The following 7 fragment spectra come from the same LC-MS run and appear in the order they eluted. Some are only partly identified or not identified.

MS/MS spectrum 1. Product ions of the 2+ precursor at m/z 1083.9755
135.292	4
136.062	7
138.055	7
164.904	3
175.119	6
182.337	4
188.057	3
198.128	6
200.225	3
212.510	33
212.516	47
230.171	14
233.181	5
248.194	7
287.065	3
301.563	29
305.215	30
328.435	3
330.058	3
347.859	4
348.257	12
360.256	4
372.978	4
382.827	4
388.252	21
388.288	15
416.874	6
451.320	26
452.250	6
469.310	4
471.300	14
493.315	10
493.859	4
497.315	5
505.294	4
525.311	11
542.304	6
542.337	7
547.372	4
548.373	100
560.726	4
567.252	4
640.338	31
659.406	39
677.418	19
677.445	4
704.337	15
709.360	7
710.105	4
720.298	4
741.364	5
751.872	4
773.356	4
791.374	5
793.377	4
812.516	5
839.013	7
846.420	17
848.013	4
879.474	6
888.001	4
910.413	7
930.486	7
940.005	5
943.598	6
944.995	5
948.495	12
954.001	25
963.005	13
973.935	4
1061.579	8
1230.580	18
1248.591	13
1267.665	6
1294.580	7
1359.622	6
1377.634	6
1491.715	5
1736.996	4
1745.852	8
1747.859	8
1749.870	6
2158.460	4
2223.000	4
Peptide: (+304.21)-M(+15.99)HDS(+79.97)HLS(+79.97)SDEPK(+304.21)
Posterior probability: 0.95
Peak identities: y1 451.320, y2 548.373, y3 677.418, y5 879.474, b1 452.250, b3 704.337, y3-H2O 659.406, y6-H3PO4 948.495, y7-H3PO4 1061.579, b2-CH4SO 525.311, b3-CH4SO 640.338, b4-H3PO4 773.356, b5-H3PO4 910.413, intact tag 305.215

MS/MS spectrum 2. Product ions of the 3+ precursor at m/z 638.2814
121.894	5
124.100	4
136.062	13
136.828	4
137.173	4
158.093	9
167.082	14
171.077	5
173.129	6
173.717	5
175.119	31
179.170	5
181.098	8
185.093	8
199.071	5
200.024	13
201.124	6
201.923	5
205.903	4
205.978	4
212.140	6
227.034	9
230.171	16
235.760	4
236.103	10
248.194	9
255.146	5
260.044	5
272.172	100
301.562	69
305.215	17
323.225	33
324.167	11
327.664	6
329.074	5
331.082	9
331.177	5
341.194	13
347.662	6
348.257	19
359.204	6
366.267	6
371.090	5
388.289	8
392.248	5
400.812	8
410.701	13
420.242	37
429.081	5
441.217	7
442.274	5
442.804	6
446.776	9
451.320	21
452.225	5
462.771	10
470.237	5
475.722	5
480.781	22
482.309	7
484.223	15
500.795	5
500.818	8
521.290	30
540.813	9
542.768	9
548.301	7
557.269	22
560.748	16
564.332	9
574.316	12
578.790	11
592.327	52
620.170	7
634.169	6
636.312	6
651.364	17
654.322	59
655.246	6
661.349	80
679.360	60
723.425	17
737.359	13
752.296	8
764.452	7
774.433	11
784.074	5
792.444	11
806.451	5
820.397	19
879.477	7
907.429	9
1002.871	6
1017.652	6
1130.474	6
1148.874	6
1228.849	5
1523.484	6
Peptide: (+304.21)-DTASLSTT(+79.97)PSES(+79.97)PR
Posterior probability: 0.75
Also possible: (+304.21)-DTASLST(+79.97)TPSES(+79.97)PR 0.15; (+304.21)-DTASLSTT(+79.97)PS(+79.97)ESPR 0.05
Positional isomers that this scan does not fully resolve.
Peak identities (best match): y1 175.119, y2 272.172, y5 655.246, y6 752.296, b1 420.242, b2 521.290, b3 592.327, b4 679.360, b5 792.444, b6 879.477, y1-NH3 158.093, y2-NH3 255.146, y3-H3PO4 341.194, y4-H3PO4 470.237, y5-H3PO4 557.269, y6-H3PO4 654.322, y6-H3PO4^2 327.664, b3-H2O 574.316, b4-H2O 661.349, b5-H2O 774.433, a1 392.248, a3 564.332, a4 651.364, a5 764.452, PS-H2O internal 167.082, SL-CO internal 173.129, PS internal 185.093, SL internal 201.124, intact tag 305.215

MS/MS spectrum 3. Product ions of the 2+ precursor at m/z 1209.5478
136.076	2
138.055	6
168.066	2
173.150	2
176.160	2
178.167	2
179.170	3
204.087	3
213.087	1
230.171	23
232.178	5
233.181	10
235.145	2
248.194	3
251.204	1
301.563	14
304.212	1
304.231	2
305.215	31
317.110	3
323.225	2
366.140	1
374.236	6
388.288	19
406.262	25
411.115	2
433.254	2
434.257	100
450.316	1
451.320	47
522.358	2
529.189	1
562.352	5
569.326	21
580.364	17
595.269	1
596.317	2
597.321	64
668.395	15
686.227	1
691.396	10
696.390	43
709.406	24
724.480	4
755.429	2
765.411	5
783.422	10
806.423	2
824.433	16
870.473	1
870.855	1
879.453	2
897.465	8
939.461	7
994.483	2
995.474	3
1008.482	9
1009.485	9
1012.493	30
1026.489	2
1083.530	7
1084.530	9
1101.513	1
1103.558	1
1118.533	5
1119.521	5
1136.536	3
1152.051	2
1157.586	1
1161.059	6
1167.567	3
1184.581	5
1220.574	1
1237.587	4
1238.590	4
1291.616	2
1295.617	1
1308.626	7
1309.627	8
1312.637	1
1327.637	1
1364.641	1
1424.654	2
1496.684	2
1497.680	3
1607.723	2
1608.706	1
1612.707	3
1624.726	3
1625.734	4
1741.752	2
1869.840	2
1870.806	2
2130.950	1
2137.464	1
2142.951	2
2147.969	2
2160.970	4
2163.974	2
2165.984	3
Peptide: (+304.21)-EYVSNDATQS(+79.97)DDEEK(+304.21)
Posterior probability: 0.99
Peak identities: y1 451.320, y2 580.364, y3 709.406, y4 824.433, y5 939.461, b1 434.257, b2 597.321, b3 696.390, b4 783.422, b5 897.465, b6 1012.493, b7 1083.530, b8 1184.581, b9 1312.637, y2-H2O 562.352, y3-H2O 691.396, y4-H2O 806.423, y6-H3PO4 1008.482, y7-H3PO4 1136.536, y8-H3PO4 1237.587, y9-H3PO4 1308.626, y12-H3PO4 1624.726, b4-H2O 765.411, b5-H2O 879.453, b6-H2O 994.483, b6-NH3 995.474, b9-NH3 1295.617, b11-H3PO4 1496.684, a1 406.262, a2 569.326, a3 668.395, a4 755.429, SND internal 317.110, immonium Y 136.076, intact tag 305.215, y6-H3PO4 isotope 1009.485, b7 isotope 1084.530, y8-H3PO4 isotope 1238.590, y9-H3PO4 isotope 1309.627, b11-H3PO4 isotope 1497.680, y12-H3PO4 isotope 1625.734

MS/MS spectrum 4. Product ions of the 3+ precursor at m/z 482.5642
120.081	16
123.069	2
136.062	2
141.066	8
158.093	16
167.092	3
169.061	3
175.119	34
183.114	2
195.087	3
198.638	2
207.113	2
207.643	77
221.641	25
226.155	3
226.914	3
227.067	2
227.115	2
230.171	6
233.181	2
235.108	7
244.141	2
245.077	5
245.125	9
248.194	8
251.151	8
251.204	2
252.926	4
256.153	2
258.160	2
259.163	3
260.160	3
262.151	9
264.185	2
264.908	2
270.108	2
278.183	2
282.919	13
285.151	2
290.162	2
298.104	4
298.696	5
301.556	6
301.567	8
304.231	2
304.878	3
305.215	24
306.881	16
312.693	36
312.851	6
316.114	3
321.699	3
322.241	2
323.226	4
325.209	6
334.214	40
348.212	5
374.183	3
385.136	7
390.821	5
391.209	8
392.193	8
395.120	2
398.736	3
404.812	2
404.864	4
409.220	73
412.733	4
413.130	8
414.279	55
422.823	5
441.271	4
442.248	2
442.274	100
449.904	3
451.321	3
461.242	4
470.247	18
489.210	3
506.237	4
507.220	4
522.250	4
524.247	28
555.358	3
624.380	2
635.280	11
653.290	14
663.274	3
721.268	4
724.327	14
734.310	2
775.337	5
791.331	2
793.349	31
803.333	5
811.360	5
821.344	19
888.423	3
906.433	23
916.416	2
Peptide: (+304.21)-HLS(+79.97)AEDFSR
Posterior probability: 0.99
Peak identities: y1 175.119, y2 262.151, y3 409.220, y4 524.247, y5 653.290, y6 724.327, b1 442.274, b1^2 221.641, b2 555.358, b2^2 278.183, y1-NH3 158.093, y2-H2O 244.141, y2-NH3 245.125, y3-H2O 391.209, y3-NH3 392.193, y4-H2O 506.237, y4-NH3 507.220, y5-H2O 635.280, y7-H3PO4 793.349, y8-H3PO4 906.433, b3-H3PO4 624.380, b3-H3PO4^2 312.693, b4-H3PO4^2 348.212, b5-H3PO4^2 412.733, b6-H3PO4^2 470.247, a1 414.279, precursor-H3PO4^3 449.904, FS-CO internal 207.113, ED-H2O internal 227.067, FS internal 235.108, ED internal 245.077, AED-H2O internal 298.104, AED internal 316.114, immonium F 120.081, intact tag 305.215

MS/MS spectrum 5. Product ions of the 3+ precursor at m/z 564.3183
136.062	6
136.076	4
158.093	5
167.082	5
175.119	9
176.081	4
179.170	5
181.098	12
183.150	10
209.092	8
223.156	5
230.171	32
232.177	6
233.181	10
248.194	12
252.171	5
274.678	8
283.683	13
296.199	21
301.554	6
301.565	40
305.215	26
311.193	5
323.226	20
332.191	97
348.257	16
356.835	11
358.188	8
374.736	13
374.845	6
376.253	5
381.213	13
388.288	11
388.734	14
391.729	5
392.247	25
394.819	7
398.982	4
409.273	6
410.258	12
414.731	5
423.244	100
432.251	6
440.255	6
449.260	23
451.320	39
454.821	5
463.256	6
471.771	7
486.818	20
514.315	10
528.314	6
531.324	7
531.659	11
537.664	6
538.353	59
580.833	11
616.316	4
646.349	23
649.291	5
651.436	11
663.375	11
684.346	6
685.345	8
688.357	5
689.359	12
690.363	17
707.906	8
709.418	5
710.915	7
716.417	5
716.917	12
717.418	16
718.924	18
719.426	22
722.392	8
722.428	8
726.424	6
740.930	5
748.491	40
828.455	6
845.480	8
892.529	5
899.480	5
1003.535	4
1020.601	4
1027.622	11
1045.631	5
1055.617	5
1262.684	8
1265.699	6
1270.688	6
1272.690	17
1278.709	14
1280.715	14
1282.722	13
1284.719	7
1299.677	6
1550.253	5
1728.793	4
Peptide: (+304.21)-SRDLS(+79.97)PISK(+304.21)
Posterior probability: 0.99
Peak identities: y1 451.320, y2 538.353, y3 651.436, y4 748.491, b1 392.247, b2^2 274.678, b3 663.375, b3^2 332.191, b4^2 388.734, y7-H3PO4 1045.631, b2-NH3 531.324, b3-NH3 646.349, b5-H3PO4 845.480, b5-H3PO4^2 423.244, b6-H3PO4^2 471.771, b7-H3PO4 1055.617, b7-H3PO4^2 528.314, precursor-H3PO4^3 531.659, intact tag 305.215

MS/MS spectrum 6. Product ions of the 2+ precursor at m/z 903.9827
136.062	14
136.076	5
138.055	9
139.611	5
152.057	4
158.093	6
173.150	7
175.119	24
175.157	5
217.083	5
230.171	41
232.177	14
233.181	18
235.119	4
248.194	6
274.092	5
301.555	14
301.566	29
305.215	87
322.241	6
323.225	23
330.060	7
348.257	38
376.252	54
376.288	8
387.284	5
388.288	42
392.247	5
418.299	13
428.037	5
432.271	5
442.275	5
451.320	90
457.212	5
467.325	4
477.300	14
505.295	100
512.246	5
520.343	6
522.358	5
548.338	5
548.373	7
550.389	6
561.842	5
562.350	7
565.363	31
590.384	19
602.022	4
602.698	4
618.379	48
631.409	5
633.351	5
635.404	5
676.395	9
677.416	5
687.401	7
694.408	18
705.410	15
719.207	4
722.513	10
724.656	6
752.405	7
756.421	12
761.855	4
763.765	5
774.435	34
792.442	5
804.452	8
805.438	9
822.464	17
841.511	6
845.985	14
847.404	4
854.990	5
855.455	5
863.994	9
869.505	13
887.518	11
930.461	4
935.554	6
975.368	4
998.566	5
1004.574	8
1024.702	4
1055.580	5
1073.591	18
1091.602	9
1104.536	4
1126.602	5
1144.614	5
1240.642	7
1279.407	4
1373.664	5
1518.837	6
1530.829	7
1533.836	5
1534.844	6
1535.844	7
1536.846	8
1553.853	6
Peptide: (+304.21)-AEISS(+79.97)IQENK(+304.21)
Posterior probability: 0.98
Peak identities: y1 451.320, y2 565.363, y3 694.408, y4 822.464, y5 935.554, b1 376.252, b2 505.295, b3 618.379, b4 705.410, y2-NH3 548.338, y3-H2O 676.395, y4-H2O 804.452, y4-NH3 805.438, y6-H3PO4 1004.574, y7-H3PO4 1091.602, b4-H2O 687.401, b5-H3PO4 774.435, b6-H3PO4 887.518, b8-H3PO4 1144.614, a1 348.257, a2 477.300, a3 590.384, a4 677.416, precursor-H3PO4^2 854.990, intact tag 305.215

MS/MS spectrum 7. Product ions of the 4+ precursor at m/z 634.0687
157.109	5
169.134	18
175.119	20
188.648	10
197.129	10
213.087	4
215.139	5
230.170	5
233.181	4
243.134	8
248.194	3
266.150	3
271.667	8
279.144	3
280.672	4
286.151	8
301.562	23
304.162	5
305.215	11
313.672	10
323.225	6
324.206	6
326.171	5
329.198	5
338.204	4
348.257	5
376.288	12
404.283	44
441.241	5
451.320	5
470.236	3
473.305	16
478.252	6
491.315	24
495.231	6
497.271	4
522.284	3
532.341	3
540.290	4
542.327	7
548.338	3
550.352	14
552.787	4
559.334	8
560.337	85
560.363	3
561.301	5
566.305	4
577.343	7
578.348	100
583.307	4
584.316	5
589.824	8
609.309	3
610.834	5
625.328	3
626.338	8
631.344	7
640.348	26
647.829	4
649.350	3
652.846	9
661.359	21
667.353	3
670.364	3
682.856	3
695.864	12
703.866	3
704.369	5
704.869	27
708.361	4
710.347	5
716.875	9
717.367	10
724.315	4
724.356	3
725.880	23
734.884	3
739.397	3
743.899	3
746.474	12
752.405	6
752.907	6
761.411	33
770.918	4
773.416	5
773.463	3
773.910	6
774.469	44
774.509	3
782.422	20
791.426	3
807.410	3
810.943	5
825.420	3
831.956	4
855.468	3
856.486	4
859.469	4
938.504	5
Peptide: (+304.21)-VSSPVLETVQQRT(+79.97)PS(+79.97)RER
Posterior probability: 0.75
Also possible: (+304.21)-VSSPVLET(+79.97)VQQRTPS(+79.97)RER 0.10
Positional isomers that this scan does not fully resolve.
Peak identities (best match): y1 175.119, y2 304.162, y5 724.315, b1 404.283, b2 491.315, b3 578.348, b5 774.469, y1-H2O 157.109, y2-H2O 286.151, y5-H3PO4 626.338, y5-H3PO4^2 313.672, y11-H3PO4^2 710.347, b2-H2O 473.305, b3-H2O 560.337, b13-H3PO4^2 856.486, a1 376.288, a3 550.352, a5 746.474, PV-CO internal 169.134, PV internal 197.129, LE-CO internal 215.139, LE internal 243.134, intact tag 305.215

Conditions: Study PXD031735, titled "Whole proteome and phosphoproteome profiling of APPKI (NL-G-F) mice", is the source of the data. The biological material was derived from Mus musculus. Digest: trypsin. These are HCD spectra acquired on Q Exactive HF.